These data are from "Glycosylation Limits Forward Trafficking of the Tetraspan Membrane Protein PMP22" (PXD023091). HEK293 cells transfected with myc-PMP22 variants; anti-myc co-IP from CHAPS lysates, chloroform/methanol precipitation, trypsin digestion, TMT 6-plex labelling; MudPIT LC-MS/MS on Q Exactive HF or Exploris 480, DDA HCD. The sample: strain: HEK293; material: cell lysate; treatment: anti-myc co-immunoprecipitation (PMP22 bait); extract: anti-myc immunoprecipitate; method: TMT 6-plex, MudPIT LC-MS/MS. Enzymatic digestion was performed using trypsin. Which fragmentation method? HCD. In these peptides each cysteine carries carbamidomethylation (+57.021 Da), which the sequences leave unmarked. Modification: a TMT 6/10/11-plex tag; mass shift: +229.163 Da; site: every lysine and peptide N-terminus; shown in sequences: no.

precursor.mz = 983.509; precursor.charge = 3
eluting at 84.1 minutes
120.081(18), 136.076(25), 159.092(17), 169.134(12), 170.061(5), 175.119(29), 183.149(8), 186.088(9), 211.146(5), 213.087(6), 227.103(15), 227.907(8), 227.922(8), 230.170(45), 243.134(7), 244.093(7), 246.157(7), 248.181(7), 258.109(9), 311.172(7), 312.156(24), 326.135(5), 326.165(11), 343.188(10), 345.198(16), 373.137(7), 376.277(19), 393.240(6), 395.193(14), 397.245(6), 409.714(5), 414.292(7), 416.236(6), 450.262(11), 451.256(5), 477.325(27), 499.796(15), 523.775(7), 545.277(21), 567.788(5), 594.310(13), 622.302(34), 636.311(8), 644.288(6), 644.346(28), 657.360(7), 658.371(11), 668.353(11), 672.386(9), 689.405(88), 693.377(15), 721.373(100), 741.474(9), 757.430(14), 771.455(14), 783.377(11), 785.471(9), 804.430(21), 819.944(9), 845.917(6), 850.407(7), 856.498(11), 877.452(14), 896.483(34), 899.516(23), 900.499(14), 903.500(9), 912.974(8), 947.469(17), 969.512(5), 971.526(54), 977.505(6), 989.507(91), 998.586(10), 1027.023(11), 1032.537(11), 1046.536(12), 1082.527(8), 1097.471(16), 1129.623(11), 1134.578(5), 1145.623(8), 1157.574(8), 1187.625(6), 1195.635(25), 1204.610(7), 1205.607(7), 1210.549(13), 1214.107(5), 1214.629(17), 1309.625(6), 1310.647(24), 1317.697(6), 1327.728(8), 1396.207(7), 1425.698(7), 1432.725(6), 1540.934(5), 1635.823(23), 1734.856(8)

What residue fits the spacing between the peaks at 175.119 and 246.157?
gap=71.038; residue=alanine (A); residue mass=71.037

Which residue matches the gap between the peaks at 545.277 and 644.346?
The peaks are 99.069 apart, matching valine (V) with residue mass 99.068.

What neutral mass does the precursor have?
M = (m/z − 1.00728) × 3 = 2947.505 Da.

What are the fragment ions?
m/z 175.12: y1
m/z 246.16: y2
m/z 896.48: y8
m/z 1195.64: y11
m/z 1425.70: y13
m/z 1635.82: y15
m/z 989.51: y17++
m/z 345.20: b1
m/z 416.24: b2
m/z 545.28: b3
m/z 644.35: b4
m/z 757.43: b5
m/z 856.50: b6
m/z 971.53: b7
m/z 657.36: b9++
m/z 819.94: b12++
m/z 877.45: b13++
m/z 912.97: b14++
m/z 969.51: b15++
m/z 1027.02: b16++
m/z 1157.57: b19++
m/z 1214.11: b20++
m/z 1205.61: b20-NH3++
m/z 977.51: parent-H2O+++
m/z 136.08: imm(Y)
m/z 159.09: imm(W)
m/z 230.17: intact tag

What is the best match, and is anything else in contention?
DAEVIVDWRPLDDALDSSSILYAR [firm, 99%]